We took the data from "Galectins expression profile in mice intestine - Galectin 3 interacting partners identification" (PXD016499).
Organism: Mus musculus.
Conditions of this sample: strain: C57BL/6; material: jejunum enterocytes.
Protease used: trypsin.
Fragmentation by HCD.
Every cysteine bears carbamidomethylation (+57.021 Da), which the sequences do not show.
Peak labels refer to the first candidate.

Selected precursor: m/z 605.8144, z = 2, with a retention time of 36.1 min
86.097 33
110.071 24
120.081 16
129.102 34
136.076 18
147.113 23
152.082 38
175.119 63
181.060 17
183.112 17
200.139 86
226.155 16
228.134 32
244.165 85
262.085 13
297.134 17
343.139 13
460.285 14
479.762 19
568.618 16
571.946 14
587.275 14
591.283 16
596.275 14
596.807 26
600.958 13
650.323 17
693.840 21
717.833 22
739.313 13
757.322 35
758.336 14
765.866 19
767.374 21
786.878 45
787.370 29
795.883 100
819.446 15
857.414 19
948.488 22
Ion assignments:
| m/z | ion |
|---|---|
| 147.113 | y(1) +K |
| 244.165 | y(2) +P |
| 343.139 | b(2) +(+42.01)-HY |
| 757.322 | b(6) |
| 129.102 | y(1)-H2O |
| 226.155 | y(2)-H2O |
| 739.313 | b(6)-H2O |
| 152.082 | a(1) |
| 596.807 | prec-H2O(2+) |
| 86.097 | Imm-L/I |
| 110.071 | Imm-H |
| 136.076 | Imm-Y |
Assignment: (+42.01)-HYQTGQPLPK (prob. 35%); alternatively another sequence or form (prob. 65%)
Precursor neutral mass: 1209.614 Da